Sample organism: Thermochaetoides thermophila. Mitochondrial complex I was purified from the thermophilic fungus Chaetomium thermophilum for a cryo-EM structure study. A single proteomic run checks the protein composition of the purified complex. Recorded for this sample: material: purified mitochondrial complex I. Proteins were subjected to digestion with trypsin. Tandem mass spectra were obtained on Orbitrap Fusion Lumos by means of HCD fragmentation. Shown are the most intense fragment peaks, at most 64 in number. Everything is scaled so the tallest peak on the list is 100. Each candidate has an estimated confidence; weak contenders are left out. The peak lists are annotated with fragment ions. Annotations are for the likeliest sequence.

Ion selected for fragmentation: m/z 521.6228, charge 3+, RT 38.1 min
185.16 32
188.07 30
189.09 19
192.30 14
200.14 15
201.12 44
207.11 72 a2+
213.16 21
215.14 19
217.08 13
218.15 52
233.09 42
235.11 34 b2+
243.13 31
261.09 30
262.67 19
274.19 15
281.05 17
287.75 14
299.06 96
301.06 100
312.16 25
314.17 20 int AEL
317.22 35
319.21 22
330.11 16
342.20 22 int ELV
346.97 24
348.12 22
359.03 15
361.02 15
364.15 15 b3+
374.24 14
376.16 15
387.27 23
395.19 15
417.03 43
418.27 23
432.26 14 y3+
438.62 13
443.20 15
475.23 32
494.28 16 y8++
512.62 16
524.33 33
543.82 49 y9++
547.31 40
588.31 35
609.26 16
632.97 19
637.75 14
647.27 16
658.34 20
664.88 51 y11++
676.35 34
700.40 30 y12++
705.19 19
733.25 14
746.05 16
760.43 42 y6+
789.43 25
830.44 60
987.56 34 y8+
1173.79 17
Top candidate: YAELVNLQSLEKR [0.99]
Elemental formula: C69H115N19O22
Monoisotopic mass: 1561.8464 Da
Precursor error: +0.1 ppm
Explained intensity: 22%
Bonds covered: 7 of 12
Protein match: Mating factor A secretion protein STE6-like protein (CTHT_0025690, G0S617)
Protein positions: 1339-1351
Measured neutral mass: 1561.847 Da
Order not shown by the fragments: N6-L7, Q8-L10, E11-R13